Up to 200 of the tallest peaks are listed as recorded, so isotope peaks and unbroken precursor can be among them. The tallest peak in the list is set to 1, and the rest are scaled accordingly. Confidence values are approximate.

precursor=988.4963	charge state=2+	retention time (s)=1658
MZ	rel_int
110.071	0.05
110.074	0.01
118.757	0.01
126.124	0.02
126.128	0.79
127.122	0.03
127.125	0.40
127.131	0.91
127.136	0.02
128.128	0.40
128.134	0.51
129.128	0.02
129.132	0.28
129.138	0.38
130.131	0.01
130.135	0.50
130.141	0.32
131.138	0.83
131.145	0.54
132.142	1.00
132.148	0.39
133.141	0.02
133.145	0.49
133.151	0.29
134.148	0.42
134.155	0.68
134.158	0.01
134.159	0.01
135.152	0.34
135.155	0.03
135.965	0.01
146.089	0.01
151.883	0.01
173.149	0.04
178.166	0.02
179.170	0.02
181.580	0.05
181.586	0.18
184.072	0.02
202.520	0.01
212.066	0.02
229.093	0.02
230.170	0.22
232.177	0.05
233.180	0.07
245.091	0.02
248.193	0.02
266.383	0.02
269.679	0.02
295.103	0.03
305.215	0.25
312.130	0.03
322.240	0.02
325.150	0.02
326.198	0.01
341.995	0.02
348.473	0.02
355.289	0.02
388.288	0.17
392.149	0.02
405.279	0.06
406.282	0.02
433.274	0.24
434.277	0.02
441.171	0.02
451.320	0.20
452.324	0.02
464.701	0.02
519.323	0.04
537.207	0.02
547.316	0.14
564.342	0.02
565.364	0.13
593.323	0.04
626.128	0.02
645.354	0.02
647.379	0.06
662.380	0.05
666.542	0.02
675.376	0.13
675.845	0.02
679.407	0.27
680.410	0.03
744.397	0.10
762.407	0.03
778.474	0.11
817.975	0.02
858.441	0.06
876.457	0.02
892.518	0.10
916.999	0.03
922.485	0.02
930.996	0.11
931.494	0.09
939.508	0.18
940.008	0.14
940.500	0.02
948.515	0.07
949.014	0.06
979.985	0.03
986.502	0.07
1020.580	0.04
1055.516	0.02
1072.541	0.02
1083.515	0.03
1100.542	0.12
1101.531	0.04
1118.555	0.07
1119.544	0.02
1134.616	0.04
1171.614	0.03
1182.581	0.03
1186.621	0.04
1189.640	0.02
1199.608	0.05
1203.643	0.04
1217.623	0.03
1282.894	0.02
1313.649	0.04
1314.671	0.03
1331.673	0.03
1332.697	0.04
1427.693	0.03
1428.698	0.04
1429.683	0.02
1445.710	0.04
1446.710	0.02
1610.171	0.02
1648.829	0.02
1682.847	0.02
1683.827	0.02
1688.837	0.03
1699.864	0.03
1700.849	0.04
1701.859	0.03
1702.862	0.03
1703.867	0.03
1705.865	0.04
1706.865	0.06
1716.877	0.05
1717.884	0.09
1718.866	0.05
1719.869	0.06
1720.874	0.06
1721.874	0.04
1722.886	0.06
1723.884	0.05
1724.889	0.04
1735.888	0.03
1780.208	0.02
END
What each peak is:
126.124	reporter ion
126.128	reporter ion
127.122	reporter ion
127.125	reporter ion
127.131	reporter ion
127.136	reporter ion
128.128	reporter ion
128.134	reporter ion
129.128	reporter ion
129.132	reporter ion
129.138	reporter ion
130.131	reporter ion
130.135	reporter ion
130.141	reporter ion
131.138	reporter ion
131.145	reporter ion
132.142	reporter ion
132.148	reporter ion
133.141	reporter ion
133.145	reporter ion
133.151	reporter ion
134.148	reporter ion
134.155	reporter ion
134.158	reporter ion
134.159	reporter ion
135.152	reporter ion
135.155	reporter ion
229.093	int. NN
305.215	whole tag
405.279	a1
406.282	a1 isotope
433.274	b1
434.277	b1 isotope
451.320	y1
452.324	y1 isotope
519.323	a2
547.316	b2
565.364	y2
647.379	a3
662.380	y3-NH3
675.376	b3
679.407	y3
680.410	y3 isotope
744.397	b4-H3PO4
778.474	y4
858.441	b5-H3PO4
892.518	y5
939.508	prec-H3PO4^2+
940.008	prec-H3PO4^2+ isotope
979.985	prec-NH3^2+
986.502	b6-H3PO4
1020.580	y6
1100.542	b7-H3PO4
1134.616	y7
1199.608	b8-H3PO4
1203.643	y8-H3PO4
1313.649	b9-H3PO4
1427.693	b10-H3PO4
1428.698	b10-H3PO4 isotope
1429.683	y9
Peptide call: [TMTpro]-QNQS[Phospho]NQNVNNK[TMTpro] 0.99
Calculated mass: 1974.9770 Da
Explained intensity: 79%
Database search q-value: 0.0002
Protein: Polyadenylate-binding protein-interacting protein 1, putative (PF3D7_1107300, Q8IIS9)
Precursor neutral mass: 1974.978 Da
Order taken from the database: none

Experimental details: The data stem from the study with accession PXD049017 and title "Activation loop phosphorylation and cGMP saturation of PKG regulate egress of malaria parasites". Sample organism: Plasmodium falciparum 3D7. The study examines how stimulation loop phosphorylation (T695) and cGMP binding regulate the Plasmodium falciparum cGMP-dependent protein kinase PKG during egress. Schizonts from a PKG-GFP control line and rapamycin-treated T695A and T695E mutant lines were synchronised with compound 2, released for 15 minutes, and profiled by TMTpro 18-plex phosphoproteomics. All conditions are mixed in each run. Sample conditions: strain: 3D7; material: schizonts; treatment: compound 2 for 2 h then washout for 15 min; extract: phosphopeptides (SMOAC TiO2 and Fe-NTA), high pH reversed-phase fraction; tmt mix: PKG-GFP control, pkg T695A and pkg T695E lines (rapamycin treated), 3 biological x 2 technical replicates; fraction: 4. enzyme=trypsin. Setup: Orbitrap Eclipse, HCD.